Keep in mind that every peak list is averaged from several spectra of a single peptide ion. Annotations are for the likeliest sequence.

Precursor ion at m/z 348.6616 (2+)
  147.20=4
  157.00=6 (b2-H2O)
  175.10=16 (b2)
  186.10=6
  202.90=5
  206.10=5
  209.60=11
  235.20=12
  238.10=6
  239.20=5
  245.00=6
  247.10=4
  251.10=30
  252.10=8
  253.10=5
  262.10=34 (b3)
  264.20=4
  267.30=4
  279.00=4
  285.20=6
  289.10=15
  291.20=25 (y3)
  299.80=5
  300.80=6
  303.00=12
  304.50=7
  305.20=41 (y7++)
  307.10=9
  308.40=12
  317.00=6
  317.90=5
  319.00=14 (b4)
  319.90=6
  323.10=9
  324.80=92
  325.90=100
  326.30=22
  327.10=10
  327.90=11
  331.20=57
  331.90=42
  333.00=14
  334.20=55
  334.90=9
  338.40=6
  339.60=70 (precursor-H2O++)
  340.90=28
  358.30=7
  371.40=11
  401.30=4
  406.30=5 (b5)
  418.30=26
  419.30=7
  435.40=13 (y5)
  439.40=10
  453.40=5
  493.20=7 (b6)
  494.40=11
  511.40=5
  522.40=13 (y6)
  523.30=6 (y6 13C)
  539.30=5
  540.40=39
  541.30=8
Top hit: SSSGSSGK
Conf.: 99%
PTMs: none | Chemical formula: C25H45N9O14 | Bonds covered: 6 of 7 | Residues the ladder does not order: G7-K8

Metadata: The sample was sourced from Gallus gallus. Fragmentation by CID. Expect fragment mass errors of up to 0.5 m/z.